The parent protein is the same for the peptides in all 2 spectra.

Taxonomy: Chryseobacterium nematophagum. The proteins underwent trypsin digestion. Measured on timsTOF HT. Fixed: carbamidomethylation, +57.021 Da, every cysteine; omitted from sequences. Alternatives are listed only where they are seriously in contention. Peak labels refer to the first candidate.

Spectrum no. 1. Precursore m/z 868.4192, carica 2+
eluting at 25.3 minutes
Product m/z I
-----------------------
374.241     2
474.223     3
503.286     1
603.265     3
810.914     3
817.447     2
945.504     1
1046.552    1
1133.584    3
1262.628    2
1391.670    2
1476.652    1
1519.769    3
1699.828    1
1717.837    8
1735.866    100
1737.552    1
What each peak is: 374.24 -> y3 +NIK, 503.29 -> y4 +E, 817.45 -> y7 +NSL, 945.50 -> y8 +Q, 1046.55 -> y9 +T, 1133.58 -> y10 +S, 1262.63 -> y11 +E, 1391.67 -> y12 +E, 1519.77 -> y13 +K, 810.91 -> y14(2+) +T, 474.22 -> b4, 603.27 -> b5 +E, 1476.65 -> b13
Best match: DTKEESTQNSLENIK, 99%

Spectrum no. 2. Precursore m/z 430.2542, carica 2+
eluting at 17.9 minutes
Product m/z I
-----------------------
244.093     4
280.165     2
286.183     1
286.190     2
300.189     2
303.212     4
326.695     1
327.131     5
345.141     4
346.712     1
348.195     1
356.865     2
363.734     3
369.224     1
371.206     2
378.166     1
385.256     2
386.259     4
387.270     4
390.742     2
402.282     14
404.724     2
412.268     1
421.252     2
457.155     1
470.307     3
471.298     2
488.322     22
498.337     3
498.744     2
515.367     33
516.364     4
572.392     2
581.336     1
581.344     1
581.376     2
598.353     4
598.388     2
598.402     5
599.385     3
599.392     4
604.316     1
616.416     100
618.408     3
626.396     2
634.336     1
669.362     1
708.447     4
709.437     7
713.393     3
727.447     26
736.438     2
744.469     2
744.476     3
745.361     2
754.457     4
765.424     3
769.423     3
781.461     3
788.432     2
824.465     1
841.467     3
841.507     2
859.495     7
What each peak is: 303.21 -> y2 +RK, 402.28 -> y3 +V, 515.37 -> y4 +I, 616.42 -> y5 +T, 744.47 -> y6 +Q, 244.09 -> b2 +DQ, 345.14 -> b3 +T, 713.39 -> b6 +IVR, 286.19 -> y2-NH3, 385.26 -> y3-NH3, 498.34 -> y4-NH3, 598.40 -> y5-H2O, 599.39 -> y5-NH3, 727.45 -> y6-NH3, 363.73 -> y6-H2O(2+), 327.13 -> b3-H2O, 348.20 -> b6-H2O(2+), 421.25 -> precursor-H2O(2+), 859.50 -> precursor, 470.31 -> internal TIVR
Best match: DQTIVRK, 99%

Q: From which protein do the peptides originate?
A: T9SS C-terminal target domain-containing protein (D1632_10965, A0A3M7LF37).

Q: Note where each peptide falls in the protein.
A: DTKEESTQNSLENIK (308-322), DQTIVRK (382-388).

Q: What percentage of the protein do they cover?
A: Of 393 residues, they cover 22 (6%).